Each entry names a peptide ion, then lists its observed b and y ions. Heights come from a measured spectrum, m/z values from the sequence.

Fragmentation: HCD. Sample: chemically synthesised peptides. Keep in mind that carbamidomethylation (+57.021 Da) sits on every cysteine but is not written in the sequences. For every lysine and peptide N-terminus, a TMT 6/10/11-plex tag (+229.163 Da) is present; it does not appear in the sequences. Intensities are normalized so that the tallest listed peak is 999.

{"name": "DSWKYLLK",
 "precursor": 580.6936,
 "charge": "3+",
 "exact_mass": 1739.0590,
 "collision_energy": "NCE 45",
 "peak_list": [[345.197,829,"b1"],[376.276,999,"y1"],[432.229,609,"b2"],[488.287,400,"b4^2"],[489.360,699,"y2"],[561.886,70,"y5^2"],[569.818,390,"b5^2"],[602.444,440,"y3"],[618.308,350,"b3"],[626.361,210,"b6^2"],[654.926,30,"y6^2"],[682.903,60,"b7^2"],[698.442,150,"y7^2"],[765.507,480,"y4"],[975.566,70,"b4"],[1122.765,10,"y5"],[1138.630,40,"b5"],[1251.714,30,"b6"]]}

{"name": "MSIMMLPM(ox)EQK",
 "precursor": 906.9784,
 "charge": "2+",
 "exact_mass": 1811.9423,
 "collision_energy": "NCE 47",
 "peak_list": [[361.211,569,"b1"],[376.276,380,"y1"],[448.243,999,"b2"],[504.334,160,"y2"],[561.327,779,"b3"],[633.377,100,"y3"],[692.367,669,"b4"],[823.408,240,"b5"],[936.492,50,"b6"]]}

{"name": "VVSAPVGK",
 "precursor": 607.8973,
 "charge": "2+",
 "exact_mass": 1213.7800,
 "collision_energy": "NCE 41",
 "peak_list": [[315.213,30,"y4^2"],[329.239,759,"b1"],[376.276,290,"y1"],[428.307,400,"b2"],[433.297,400,"y2"],[515.339,659,"b3"],[532.366,60,"y3"],[586.376,330,"b4"],[629.418,999,"y4"],[700.456,200,"y5"],[782.497,40,"b6"],[787.488,250,"y6"],[886.556,300,"y7"]]}

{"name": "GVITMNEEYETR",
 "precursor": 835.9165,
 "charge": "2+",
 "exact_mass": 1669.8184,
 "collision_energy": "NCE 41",
 "peak_list": [[175.119,979,"y1"],[276.167,949,"y2"],[287.192,989,"b1"],[386.260,999,"b2"],[405.209,70,"y3"],[499.344,619,"b3"],[568.273,340,"y4"],[600.392,669,"b4"],[697.315,170,"y5"],[731.432,300,"b5"],[826.358,70,"y6"],[845.475,290,"b6"],[974.518,180,"b7"],[1071.441,130,"y8"],[1103.560,170,"b8"],[1172.489,90,"y9"],[1285.573,120,"y10"]]}

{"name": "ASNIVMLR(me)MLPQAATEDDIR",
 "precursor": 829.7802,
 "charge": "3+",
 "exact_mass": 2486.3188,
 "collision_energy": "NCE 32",
 "peak_list": [[175.119,240,"y1"],[288.203,999,"y2"],[301.207,50,"b1"],[388.239,70,"b2"],[403.230,120,"y3"],[502.282,20,"b3"],[518.257,30,"y4"],[558.270,50,"y10^2"],[615.366,220,"b4"],[630.362,30,"b9^2"],[686.904,60,"b10^2"],[714.435,250,"b5"],[799.460,30,"b12^2"],[834.978,60,"b13^2"],[845.475,220,"b6"],[870.497,60,"b14^2"],[936.987,90,"y16^2"],[958.559,40,"b7"],[985.542,60,"b16^2"],[1043.055,120,"b17^2"],[1050.551,110,"y18^2"],[1094.067,999,"y19^2"],[1100.569,799,"b18^2"],[1115.533,170,"y10"],[1157.111,40,"b19^2"],[1372.801,30,"b10"]]}

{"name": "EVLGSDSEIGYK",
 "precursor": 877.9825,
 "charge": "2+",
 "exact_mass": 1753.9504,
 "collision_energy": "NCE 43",
 "peak_list": [[359.213,999,"b1"],[376.276,310,"y1"],[458.281,490,"b2"],[539.339,100,"y2"],[571.365,170,"b3"],[596.361,260,"y3"],[628.387,80,"b4"],[709.445,100,"y4"],[715.419,30,"b5"],[830.446,150,"b6"],[838.487,20,"y5"],[917.478,50,"b7"],[925.519,50,"y6"],[1040.546,10,"y7"],[1046.520,100,"b8"],[1127.578,10,"y8"],[1159.604,20,"b9"],[1184.600,30,"y9"],[1216.626,20,"b10"],[1297.684,20,"y10"]]}

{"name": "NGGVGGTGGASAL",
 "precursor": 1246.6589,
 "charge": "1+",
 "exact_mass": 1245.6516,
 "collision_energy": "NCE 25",
 "peak_list": [[344.213,270,"b1"],[401.235,80,"b2"],[458.256,120,"b3"],[557.324,929,"b4"],[614.346,310,"b5"],[671.367,250,"b6"],[690.342,80,"y9"],[772.415,549,"b7"],[829.437,360,"b8"],[886.458,320,"b9"],[903.453,210,"y12"],[957.495,799,"b10"],[1044.527,709,"b11"],[1115.564,999,"b12"]]}

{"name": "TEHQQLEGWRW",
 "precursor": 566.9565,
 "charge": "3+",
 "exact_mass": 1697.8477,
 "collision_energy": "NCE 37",
 "peak_list": [[205.097,30,"y1"],[299.163,180,"b3^2"],[331.218,80,"b1"],[361.198,60,"y2"],[363.193,509,"b4^2"],[427.222,300,"b5^2"],[460.260,999,"b2"],[483.764,30,"b6^2"],[576.796,20,"b8^2"],[597.319,829,"b3"],[604.299,519,"y4"],[725.378,190,"b4"],[733.342,529,"y5"],[846.426,529,"y6"],[853.437,30,"b5"],[974.484,370,"y7"],[1102.543,110,"y8"]]}

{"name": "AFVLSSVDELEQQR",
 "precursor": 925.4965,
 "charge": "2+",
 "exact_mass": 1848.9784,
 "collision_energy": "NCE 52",
 "peak_list": [[175.119,290,"y1"],[301.207,999,"b1"],[303.178,50,"y2"],[431.236,50,"y3"],[448.276,529,"b2"],[547.344,250,"b3"],[560.279,10,"y4"],[660.428,80,"b4"],[673.363,20,"y5"],[747.460,30,"b5"],[802.405,20,"y6"],[834.492,10,"b6"],[1048.588,10,"b8"]]}

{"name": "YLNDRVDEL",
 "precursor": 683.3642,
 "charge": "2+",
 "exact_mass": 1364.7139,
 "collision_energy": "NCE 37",
 "peak_list": [[132.102,30,"y1"],[261.145,20,"y2"],[393.234,210,"b1"],[446.248,220,"b5^2"],[495.782,30,"b6^2"],[506.318,180,"b2"],[553.296,999,"b7^2"],[617.817,140,"b8^2"],[620.361,140,"b3"],[631.341,280,"y5"],[735.387,290,"b4"],[746.368,30,"y6"],[860.411,90,"y7"],[973.495,170,"y8"]]}

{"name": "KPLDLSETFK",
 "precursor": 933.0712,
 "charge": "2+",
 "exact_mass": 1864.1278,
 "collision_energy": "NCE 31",
 "peak_list": [[376.276,210,"y1"],[523.344,110,"y2"],[587.428,999,"b1"],[621.379,20,"b7^2"],[624.392,170,"y3"],[671.903,20,"b8^2"],[684.481,10,"b2"],[745.437,30,"b9^2"],[753.434,40,"y4"],[797.565,40,"b3"],[840.466,90,"y5"],[912.592,569,"b4"],[953.551,539,"y6"],[1025.676,50,"b5"],[1068.578,70,"y7"],[1112.708,30,"b6"],[1181.661,10,"y8"],[1241.751,110,"b7"],[1278.714,999,"y9"],[1342.798,50,"b8"],[1489.867,60,"b9"]]}

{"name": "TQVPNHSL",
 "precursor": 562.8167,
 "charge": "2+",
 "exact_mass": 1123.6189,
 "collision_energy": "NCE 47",
 "peak_list": [[110.071,999,"imm H"],[132.102,20,"y1"],[219.134,20,"y2"],[331.218,190,"b1"],[356.193,30,"y3"],[459.276,779,"b2"],[558.345,430,"b3"],[655.398,20,"b4"],[769.441,120,"b5"]]}

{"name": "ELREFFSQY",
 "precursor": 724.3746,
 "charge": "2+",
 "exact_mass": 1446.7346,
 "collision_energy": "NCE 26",
 "peak_list": [[182.081,60,"y1"],[310.140,70,"y2"],[359.213,150,"b1"],[379.224,60,"b4^2"],[397.172,80,"y3"],[452.758,50,"b5^2"],[472.297,30,"b2"],[526.292,110,"b6^2"],[569.808,140,"b7^2"],[628.398,50,"b3"],[633.838,999,"b8^2"],[691.309,30,"y5"],[757.441,60,"b4"],[904.509,30,"b5"],[976.452,30,"y7"],[1051.577,100,"b6"],[1089.536,180,"y8"],[1138.609,90,"b7"],[1266.668,50,"b8"]]}